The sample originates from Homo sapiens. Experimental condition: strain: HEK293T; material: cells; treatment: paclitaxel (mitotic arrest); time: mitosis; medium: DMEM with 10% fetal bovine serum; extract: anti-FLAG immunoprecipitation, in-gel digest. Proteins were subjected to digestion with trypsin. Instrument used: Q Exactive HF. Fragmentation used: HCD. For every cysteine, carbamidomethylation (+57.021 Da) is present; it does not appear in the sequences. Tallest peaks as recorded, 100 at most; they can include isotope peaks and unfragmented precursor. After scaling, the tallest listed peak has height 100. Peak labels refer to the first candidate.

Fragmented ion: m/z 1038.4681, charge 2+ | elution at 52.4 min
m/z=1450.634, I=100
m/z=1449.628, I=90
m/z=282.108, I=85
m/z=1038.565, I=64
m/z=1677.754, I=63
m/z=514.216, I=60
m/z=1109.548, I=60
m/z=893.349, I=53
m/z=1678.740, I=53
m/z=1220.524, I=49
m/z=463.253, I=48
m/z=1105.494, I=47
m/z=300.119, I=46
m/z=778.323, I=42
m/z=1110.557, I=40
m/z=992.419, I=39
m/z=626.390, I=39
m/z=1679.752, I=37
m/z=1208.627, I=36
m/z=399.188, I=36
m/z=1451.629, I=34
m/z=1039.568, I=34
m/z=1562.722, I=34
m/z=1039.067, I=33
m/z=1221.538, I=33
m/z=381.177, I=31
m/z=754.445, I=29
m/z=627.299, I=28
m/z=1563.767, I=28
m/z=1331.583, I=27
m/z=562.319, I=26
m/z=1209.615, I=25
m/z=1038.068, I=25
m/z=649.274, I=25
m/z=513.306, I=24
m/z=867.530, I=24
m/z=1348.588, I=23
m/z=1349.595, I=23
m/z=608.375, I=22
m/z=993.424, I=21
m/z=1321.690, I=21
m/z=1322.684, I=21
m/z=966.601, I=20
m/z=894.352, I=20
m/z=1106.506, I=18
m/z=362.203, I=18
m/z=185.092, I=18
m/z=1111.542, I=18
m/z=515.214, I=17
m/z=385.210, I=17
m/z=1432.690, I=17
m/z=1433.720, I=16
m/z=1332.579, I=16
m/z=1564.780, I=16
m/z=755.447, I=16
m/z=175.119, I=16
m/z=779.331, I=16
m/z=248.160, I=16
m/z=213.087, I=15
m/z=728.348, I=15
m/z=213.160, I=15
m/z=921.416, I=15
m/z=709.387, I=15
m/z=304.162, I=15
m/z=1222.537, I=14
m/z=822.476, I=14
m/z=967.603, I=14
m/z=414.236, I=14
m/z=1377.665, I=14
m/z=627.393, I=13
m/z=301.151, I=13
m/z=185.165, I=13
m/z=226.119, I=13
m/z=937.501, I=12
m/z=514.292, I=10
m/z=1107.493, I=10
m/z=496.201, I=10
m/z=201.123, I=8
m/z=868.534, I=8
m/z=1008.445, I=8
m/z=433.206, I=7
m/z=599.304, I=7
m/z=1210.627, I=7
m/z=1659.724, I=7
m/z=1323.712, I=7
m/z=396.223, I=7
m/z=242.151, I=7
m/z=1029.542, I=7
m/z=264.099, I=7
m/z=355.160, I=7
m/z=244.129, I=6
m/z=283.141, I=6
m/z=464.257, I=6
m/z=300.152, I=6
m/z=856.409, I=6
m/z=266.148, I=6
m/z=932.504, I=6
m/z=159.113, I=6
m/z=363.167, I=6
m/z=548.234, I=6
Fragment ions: 175.119 y1, 185.092 a2, 185.165 internal-LV-28, 213.087 b2, 213.160 internal-LV, 282.108 b3-18, 300.119 b3, 304.162 y2, 381.177 b4-18, 399.188 b4, 433.206 y3, 496.201 b5-18, 514.216 b5, 599.304 a6, 627.299 b6, 649.274 y5, 728.348 b7, 778.323 y6, 779.331 y6 M+1, 856.409 b8, 893.349 y7, 894.352 y7 M+1, 992.419 y8, 993.424 y8 M+1, 1105.494 y9, 1106.506 y9 M+1, 1220.524 y10, 1221.538 y10 M+1, 1222.537 y10 M+2, 1348.588 y11, 1349.595 y11 M+1, 1449.628 y12, 1450.634 y12 M+1, 1451.629 y12 M+2, 1562.722 y13, 1659.724 y14-18, 1677.754 y14
Sequence: DPSVDITQDLVDESEEER
ID confidence: very strong, 99%
Mods: none | Chemical formula: C84H134N22O39 | Mass error: +1.8 ppm | Matched intensity: 50% | Bonds covered: 15 of 17 | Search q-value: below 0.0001 | From protein: Serine/threonine-protein phosphatase 4 regulatory subunit 3A (PPP4R3A, Q6IN85) | Position in protein: 104-121 | Order not shown by the fragments: D1-P2, S14-E15